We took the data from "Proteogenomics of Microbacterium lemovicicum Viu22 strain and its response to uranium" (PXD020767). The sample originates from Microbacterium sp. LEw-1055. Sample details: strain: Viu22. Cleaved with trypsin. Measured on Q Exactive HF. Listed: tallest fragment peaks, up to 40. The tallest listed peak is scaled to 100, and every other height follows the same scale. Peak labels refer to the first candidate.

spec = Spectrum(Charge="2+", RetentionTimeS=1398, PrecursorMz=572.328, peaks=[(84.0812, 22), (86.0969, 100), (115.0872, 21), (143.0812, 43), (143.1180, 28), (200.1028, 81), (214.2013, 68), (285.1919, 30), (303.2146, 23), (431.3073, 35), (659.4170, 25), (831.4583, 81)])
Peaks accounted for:
86.0969 Imm-L/I
831.4583 y7
200.1028 b3
143.0812 b2
431.3073 y3
659.4170 y5
303.2146 y2
84.0812 Imm-K-NH3
115.0872 a2
Candidate: AAGLGDLDKRK, probability 99%
Chemical formula: C48H86N16O16
Calculated mass: 1142.6408 Da
Backbone bonds with an ion: 6 of 10
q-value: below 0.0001